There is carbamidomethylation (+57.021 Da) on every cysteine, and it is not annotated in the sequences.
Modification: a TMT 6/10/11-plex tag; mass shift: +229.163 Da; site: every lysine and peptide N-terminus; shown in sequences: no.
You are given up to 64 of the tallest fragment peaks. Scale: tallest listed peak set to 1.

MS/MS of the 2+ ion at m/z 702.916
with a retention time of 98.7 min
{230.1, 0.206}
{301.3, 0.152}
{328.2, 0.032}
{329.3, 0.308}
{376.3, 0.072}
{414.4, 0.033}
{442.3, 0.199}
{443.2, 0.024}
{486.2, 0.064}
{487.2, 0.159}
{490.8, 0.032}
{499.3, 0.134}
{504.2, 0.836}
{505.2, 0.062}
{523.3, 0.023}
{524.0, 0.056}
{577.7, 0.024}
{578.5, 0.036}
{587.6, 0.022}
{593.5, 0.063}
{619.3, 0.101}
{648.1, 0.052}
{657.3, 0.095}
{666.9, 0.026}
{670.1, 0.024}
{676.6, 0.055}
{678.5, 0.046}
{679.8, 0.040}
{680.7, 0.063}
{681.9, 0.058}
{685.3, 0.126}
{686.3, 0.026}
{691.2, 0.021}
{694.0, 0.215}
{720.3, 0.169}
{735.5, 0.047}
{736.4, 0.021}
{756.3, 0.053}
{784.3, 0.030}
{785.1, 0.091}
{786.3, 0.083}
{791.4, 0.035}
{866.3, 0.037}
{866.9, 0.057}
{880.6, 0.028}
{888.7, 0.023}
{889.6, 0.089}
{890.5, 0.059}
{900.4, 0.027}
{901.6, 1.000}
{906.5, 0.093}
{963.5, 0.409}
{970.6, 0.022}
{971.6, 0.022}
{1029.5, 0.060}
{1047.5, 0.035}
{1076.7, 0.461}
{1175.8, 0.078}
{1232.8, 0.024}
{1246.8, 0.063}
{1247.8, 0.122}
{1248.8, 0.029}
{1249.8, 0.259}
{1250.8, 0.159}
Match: VLGWTDQK
Reliability: 0.99
Alternatives: none
Mods: only the fixed ones; Elemental formula: C59[13C]8H107N13[15N]2O17; Theoretical neutral mass: 1403.8178 Da; Matched intensity: 66%; Taxon: Paratrimastix pyriformis; Residues whose order the peaks leave open: none
Fragment matches:
- y1, 376.3
- y2, 504.2
- y3, 619.3
- y4, 720.3
- y5, 906.5
- y6, 963.5
- y7, 1076.7
- b1, 329.3
- b2, 442.3
- b3, 499.3
- b4, 685.3
- b6, 901.6
- b7, 1029.5
- y2-NH3, 487.2
- a1, 301.3
- a2, 414.4
- a4, 657.3
- parent-H2O²⁺, 694.0
- b2 M+1, 443.2
- y2 M+1, 505.2
- b4 M+1, 686.3

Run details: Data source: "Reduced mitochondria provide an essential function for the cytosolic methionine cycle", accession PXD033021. The origin of the sample is Paratrimastix pyriformis. Recorded for this sample: material: cells; tmt channels: differential centrifugation subcellular fractions (LOPIT). The peptides result from digestion with trypsin. These are CID spectra acquired on Orbitrap Fusion. Fragment tolerance: 0.5 m/z.